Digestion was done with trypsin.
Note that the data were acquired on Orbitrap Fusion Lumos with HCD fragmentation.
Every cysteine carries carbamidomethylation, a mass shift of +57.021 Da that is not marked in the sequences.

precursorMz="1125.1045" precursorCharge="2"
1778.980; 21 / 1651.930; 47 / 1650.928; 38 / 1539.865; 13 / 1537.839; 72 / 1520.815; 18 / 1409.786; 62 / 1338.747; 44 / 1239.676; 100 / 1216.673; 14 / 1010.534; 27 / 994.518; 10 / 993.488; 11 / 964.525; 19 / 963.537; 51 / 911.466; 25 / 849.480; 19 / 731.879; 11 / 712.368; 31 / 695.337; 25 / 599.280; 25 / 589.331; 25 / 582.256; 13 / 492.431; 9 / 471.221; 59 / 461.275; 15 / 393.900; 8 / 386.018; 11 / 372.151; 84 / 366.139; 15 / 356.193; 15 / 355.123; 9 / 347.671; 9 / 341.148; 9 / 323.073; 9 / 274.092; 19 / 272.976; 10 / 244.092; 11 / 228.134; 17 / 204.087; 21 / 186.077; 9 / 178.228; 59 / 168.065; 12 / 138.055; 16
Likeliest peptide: NEQVQIQAVLYNFLQQSVK [very high, 99%]
Elemental formula: C101H161N27O31; Precursor mass error: +4.1 ppm; Backbone bonds with an ion: 12 of 18; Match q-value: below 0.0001; Neutral mass: 2248.194 Da; Order not shown by the fragments: N1-E2, L10-Y11, F13-L14, Q16-K19
Marked peaks:
internal QV	228.134
b2	244.092
b3-17	355.123
internal QVQ	356.193
b3	372.151
y4	461.275
b4	471.221
b5-17	582.256
y5	589.331
b5	599.280
b6-17	695.337
b6	712.368
y7	849.480
b8	911.466
y8	963.537
b9-17	993.488
b9	1010.534
y10	1239.676
y11	1338.747
y12	1409.786
y13-17	1520.815
y13	1537.839
y14	1650.928
y14+i	1651.930
y15	1778.980